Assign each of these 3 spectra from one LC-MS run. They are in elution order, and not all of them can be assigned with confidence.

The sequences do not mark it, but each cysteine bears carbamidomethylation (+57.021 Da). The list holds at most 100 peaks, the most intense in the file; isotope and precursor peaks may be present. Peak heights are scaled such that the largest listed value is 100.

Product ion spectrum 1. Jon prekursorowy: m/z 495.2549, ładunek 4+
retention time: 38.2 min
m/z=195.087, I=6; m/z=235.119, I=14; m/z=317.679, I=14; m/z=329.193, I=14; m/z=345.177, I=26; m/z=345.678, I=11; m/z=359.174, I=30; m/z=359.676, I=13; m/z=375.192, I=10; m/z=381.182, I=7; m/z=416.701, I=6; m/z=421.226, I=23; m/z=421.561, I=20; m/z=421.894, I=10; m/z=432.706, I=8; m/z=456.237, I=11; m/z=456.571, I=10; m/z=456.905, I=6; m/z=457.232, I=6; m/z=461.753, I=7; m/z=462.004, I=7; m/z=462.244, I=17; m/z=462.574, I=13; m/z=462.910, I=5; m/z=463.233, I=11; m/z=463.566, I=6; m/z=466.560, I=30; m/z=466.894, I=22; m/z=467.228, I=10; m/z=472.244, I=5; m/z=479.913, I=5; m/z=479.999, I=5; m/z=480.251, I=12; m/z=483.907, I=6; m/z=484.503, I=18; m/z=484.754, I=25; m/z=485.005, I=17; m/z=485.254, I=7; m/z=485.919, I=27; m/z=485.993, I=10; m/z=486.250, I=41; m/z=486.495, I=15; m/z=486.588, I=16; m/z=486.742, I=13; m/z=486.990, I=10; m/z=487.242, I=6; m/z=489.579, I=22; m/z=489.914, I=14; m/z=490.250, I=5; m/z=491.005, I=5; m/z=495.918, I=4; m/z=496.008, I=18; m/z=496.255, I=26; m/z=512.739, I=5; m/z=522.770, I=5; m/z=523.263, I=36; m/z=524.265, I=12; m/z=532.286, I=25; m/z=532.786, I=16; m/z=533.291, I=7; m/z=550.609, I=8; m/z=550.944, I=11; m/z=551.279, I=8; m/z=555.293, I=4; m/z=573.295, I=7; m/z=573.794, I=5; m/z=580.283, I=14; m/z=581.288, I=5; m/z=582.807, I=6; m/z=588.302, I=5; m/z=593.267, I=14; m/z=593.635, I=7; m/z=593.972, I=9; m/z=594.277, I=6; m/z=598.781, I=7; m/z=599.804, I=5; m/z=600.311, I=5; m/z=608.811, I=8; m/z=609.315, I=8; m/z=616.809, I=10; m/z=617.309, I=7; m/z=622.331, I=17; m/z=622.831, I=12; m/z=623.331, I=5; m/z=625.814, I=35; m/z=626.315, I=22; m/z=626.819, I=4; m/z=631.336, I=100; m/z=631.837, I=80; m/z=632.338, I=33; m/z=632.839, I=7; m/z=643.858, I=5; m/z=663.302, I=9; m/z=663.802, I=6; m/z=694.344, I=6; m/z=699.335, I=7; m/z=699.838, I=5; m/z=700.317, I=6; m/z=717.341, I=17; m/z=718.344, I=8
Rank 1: (+43.01)-RPPEGHPTPRPASPEPGR, 30%; or something unlisted, 70%
Peak annotations:
329.193 → y3 +PGR
555.293 → y5 +PE
532.286 → y10^2
582.807 → y11^2 +T
631.336 → y12^2 +P
421.226 → y12^3
485.919 → y14^3 +GH
593.635 → y17^3 +PPE
523.263 → b4
580.283 → b5 +G
717.341 → b6 +H
359.174 → b6^2
550.609 → b15^3
622.331 → y12-H2O^2
699.335 → b6-H2O
700.317 → b6-NH3
359.676 → b6^2 iso1
421.561 → y12^3 iso1
421.894 → y12^3 iso2
486.250 → y14^3 iso1
486.588 → y14^3 iso2
524.265 → b4 iso1
532.786 → y10^2 iso1
533.291 → y10^2 iso2
550.944 → b15^3 iso1
551.279 → b15^3 iso2
581.288 → b5 iso1
593.972 → y17^3 iso1
622.831 → y12-H2O^2 iso1
623.331 → y12-H2O^2 iso2
631.837 → y12^2 iso1
632.338 → y12^2 iso2
632.839 → y12^2 iso3
718.344 → b6 iso1

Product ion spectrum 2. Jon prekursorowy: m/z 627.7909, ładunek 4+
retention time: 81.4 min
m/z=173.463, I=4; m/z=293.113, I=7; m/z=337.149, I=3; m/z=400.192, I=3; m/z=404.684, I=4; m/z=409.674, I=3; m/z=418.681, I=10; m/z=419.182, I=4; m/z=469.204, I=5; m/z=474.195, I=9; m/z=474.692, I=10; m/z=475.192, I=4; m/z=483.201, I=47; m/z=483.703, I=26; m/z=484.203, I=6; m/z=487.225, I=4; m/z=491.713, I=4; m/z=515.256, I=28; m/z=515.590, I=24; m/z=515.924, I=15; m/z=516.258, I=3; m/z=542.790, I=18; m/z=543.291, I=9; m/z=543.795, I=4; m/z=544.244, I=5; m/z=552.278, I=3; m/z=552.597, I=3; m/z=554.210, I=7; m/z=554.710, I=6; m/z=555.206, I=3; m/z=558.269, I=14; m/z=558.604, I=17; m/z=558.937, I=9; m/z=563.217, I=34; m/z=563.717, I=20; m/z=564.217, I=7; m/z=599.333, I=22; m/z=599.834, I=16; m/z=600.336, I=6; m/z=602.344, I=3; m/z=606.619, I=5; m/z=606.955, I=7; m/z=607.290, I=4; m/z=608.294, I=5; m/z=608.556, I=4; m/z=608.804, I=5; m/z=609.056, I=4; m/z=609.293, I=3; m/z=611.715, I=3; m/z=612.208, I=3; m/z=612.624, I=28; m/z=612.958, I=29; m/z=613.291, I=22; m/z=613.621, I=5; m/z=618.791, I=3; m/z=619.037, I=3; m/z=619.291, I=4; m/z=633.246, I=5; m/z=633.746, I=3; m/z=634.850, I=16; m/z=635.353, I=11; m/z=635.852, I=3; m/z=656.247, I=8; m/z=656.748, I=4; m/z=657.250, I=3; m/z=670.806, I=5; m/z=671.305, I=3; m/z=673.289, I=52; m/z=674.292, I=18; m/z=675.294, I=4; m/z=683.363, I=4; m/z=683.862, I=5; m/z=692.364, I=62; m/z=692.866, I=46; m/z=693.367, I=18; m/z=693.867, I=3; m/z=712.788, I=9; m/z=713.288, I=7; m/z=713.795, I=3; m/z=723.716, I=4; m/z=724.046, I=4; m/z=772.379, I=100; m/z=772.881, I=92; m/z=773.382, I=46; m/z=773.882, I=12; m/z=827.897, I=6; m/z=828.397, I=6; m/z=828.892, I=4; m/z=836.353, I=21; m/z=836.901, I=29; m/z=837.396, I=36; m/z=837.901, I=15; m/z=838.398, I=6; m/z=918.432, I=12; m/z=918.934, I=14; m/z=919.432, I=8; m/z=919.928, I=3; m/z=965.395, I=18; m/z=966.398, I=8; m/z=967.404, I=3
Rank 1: RDQSGEYECS(+27.99)ALNDVAAPDVRK, 90%
Molecular formula: C102H162N32O40S
Theoretical neutral mass: 2507.1347 Da
Share of listed intensity explained: 92%
Bonds covered: 10 of 21
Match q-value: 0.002
Peak annotations:
542.790 → y10^2
599.333 → y11^2 +L
634.850 → y12^2 +A
692.364 → y13^2 +S(+27.99)
772.379 → y14^2 +C
515.256 → y14^3
836.901 → y15^2 +E
558.269 → y15^3
918.432 → y16^2 +Y
612.624 → y16^3
400.192 → b3 +RDQ
487.225 → b4 +S
544.244 → b5 +G
673.289 → b6 +E
337.149 → b6^2
836.353 → b7 +Y
418.681 → b7^2
965.395 → b8 +E
483.201 → b8^2
563.217 → b9^2 +C
656.247 → b11^2 +S(+27.99)A
712.788 → b12^2 +L
683.363 → y13-H2O^2
827.897 → y15-H2O^2
409.674 → b7-H2O^2
474.195 → b8-H2O^2
474.692 → b8-NH3^2
554.210 → b9-H2O^2
293.113 → EY internal
419.182 → b7^2 iso1
475.192 → b8-NH3^2 iso1
483.703 → b8^2 iso1
484.203 → b8^2 iso2
515.590 → y14^3 iso1
515.924 → y14^3 iso2
516.258 → y14^3 iso3
543.291 → y10^2 iso1
543.795 → y10^2 iso2
554.710 → b9-H2O^2 iso1
558.604 → y15^3 iso1
558.937 → y15^3 iso2
563.717 → b9^2 iso1
564.217 → b9^2 iso2
599.834 → y11^2 iso1
600.336 → y11^2 iso2
612.958 → y16^3 iso1
613.291 → y16^3 iso2
613.621 → y16^3 iso3
635.353 → y12^2 iso1
635.852 → y12^2 iso2
656.748 → b11^2 iso1
657.250 → b11^2 iso2
674.292 → b6 iso1
675.294 → b6 iso2
683.862 → y13-H2O^2 iso1
692.866 → y13^2 iso1
693.367 → y13^2 iso2
693.867 → y13^2 iso3
713.288 → b12^2 iso1
713.795 → b12^2 iso2
772.881 → y14^2 iso1
773.382 → y14^2 iso2
773.882 → y14^2 iso3
828.397 → y15-H2O^2 iso1
828.892 → y15-H2O^2 iso2
837.396 → y15^2 iso1
837.901 → y15^2 iso2
838.398 → y15^2 iso3
918.934 → y16^2 iso1
919.432 → y16^2 iso2
919.928 → y16^2 iso3
966.398 → b8 iso1
967.404 → b8 iso2

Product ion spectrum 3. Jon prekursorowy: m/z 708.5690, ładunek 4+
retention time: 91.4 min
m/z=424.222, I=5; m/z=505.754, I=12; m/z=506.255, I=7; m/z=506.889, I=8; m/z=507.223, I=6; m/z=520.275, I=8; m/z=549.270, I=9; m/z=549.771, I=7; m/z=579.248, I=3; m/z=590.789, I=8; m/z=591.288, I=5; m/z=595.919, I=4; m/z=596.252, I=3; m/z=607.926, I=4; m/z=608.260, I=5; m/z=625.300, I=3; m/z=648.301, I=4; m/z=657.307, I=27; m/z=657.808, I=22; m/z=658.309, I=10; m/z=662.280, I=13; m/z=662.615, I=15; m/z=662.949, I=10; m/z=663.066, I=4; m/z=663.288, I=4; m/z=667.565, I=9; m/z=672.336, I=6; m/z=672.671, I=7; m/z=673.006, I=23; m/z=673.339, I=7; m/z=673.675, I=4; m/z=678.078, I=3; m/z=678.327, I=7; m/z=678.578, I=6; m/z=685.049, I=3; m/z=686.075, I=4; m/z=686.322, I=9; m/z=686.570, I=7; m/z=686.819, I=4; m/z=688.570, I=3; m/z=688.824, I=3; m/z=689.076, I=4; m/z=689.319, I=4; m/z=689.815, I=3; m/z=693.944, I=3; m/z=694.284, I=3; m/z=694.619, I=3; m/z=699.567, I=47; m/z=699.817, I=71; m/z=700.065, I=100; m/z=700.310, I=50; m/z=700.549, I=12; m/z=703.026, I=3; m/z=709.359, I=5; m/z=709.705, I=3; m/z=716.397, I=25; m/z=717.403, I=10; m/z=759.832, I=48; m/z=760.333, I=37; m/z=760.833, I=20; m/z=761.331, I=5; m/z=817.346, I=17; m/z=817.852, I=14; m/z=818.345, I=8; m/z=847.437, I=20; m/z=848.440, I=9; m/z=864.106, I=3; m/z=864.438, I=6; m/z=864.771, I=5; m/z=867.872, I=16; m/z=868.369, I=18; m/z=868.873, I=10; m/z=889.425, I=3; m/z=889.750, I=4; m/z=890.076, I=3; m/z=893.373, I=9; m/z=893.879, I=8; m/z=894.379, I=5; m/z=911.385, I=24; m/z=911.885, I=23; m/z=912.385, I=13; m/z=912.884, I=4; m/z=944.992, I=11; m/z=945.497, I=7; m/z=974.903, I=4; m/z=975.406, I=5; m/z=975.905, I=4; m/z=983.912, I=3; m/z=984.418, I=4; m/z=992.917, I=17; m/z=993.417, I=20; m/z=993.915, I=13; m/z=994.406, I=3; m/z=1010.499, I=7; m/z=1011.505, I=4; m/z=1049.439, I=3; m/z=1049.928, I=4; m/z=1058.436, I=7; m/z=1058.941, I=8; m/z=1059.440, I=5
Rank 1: KVEYPVMYSTDPENGHM(+15.99)FNCIQR, 90%
Molecular formula: C122H183N33O39S3
Theoretical neutral mass: 2830.2513 Da
Share of listed intensity explained: 53%
Bonds covered: 7 of 22
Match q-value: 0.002
Cleavage: one end was not made by the enzyme
Peak annotations:
759.832 → y12^2
506.889 → y12^3
817.346 → y13^2 +D
867.872 → y14^2 +T
911.385 → y15^2 +S
607.926 → y15^3
992.917 → y16^2 +Y
662.280 → y16^3
1058.436 → y17^2 +M
520.275 → b4
716.397 → b6 +PV
847.437 → b7 +M
424.222 → b7^2
1010.499 → b8 +Y
505.754 → b8^2
549.270 → b9^2 +S
657.307 → b11^2 +TD
983.912 → y16-H2O^2
1049.439 → y17-H2O^2
1049.928 → y17-NH3^2
590.789 → b10-H2O^2
648.301 → b11-H2O^2
506.255 → b8^2 iso1
507.223 → y12^3 iso1
549.771 → b9^2 iso1
591.288 → b10-H2O^2 iso1
608.260 → y15^3 iso1
657.808 → b11^2 iso1
658.309 → b11^2 iso2
662.615 → y16^3 iso1
662.949 → y16^3 iso2
663.288 → y16^3 iso3
717.403 → b6 iso1
760.333 → y12^2 iso1
760.833 → y12^2 iso2
761.331 → y12^2 iso3
817.852 → y13^2 iso1
848.440 → b7 iso1
868.369 → y14^2 iso1
868.873 → y14^2 iso2
911.885 → y15^2 iso1
912.385 → y15^2 iso2
912.884 → y15^2 iso3
984.418 → y16-H2O^2 iso1
993.417 → y16^2 iso1
993.915 → y16^2 iso2
1011.505 → b8 iso1
1058.941 → y17^2 iso1
1059.440 → y17^2 iso2

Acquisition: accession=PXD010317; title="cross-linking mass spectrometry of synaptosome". The biological material was derived from Mus musculus. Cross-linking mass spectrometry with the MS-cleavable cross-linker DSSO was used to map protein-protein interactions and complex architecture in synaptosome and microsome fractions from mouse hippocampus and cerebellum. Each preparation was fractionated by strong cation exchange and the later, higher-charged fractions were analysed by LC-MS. Conditions of this sample: run type: fraction series; strain: C57BL/6; material: hippocampus; extract: synaptosome fraction; treatment: DSSO cross-linking; fraction: SCX fraction 18. Peptides were produced with trypsin as the protease. Run on LTQ Orbitrap Elite, fragmented with CID.